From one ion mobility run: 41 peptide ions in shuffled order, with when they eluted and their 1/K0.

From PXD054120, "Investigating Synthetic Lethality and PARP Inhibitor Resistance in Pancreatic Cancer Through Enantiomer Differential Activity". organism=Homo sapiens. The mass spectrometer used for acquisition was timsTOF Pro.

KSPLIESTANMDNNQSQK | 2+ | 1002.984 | 20.6 min | 1.156
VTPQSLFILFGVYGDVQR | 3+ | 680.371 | 59.1 min | 0.951
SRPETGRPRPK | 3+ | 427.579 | 5.9 min | 0.742
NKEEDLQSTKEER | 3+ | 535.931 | 7.8 min | 0.824
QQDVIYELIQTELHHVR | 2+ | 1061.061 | 48.8 min | 1.259
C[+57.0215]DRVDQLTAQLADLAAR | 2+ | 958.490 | 43.5 min | 1.160
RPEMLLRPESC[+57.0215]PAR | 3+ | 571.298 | 20.5 min | 0.844
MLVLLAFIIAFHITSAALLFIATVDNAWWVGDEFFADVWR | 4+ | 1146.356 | 59.2 min | 1.332
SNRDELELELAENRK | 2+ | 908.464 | 24.1 min | 1.092
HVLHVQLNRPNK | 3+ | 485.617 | 15.1 min | 0.756
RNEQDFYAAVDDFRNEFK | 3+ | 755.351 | 41.5 min | 1.003
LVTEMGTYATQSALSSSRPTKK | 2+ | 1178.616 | 27.2 min | 1.334
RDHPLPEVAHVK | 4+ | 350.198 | 15.2 min | 0.723
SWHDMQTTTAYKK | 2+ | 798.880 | 17.6 min | 1.054
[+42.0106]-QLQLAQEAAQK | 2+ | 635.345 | 25.1 min | 0.946
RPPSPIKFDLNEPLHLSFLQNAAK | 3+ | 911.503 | 44.0 min | 0.999
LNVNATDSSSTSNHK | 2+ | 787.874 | 13.4 min | 1.076
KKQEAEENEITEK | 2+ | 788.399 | 7.6 min | 0.998
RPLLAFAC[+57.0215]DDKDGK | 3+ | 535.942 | 24.4 min | 0.858
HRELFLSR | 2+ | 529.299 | 17.2 min | 0.865
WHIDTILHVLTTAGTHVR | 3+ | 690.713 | 45.4 min | 0.961
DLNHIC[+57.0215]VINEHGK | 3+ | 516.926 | 22.5 min | 0.801
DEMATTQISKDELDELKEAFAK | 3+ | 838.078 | 52.2 min | 1.069
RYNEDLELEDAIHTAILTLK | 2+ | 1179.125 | 50.9 min | 1.282
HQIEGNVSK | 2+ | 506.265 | 23.2 min | 0.863
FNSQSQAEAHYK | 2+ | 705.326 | 13.5 min | 1.002
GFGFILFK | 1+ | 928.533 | 48.8 min | 1.203
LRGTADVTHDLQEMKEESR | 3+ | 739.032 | 25.9 min | 0.975
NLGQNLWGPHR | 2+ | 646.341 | 26.3 min | 0.931
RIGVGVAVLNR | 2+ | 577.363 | 26.6 min | 0.908
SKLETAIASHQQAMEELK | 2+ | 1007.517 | 27.1 min | 1.193
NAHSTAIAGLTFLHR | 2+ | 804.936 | 30.7 min | 1.133
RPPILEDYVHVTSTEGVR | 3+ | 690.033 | 33.1 min | 0.943
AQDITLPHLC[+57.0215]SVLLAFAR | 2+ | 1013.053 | 54.8 min | 1.220
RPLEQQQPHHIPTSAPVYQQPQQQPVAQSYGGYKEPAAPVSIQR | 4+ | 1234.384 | 29.5 min | 1.021
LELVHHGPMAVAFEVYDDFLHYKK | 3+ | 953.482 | 50.2 min | 1.158
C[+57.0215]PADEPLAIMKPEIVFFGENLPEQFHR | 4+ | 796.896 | 54.2 min | 1.048
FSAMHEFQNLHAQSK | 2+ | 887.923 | 25.3 min | 1.118
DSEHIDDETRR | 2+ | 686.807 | 11.7 min | 0.945
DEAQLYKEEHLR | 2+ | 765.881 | 18.6 min | 1.025
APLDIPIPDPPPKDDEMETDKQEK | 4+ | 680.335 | 34.8 min | 0.933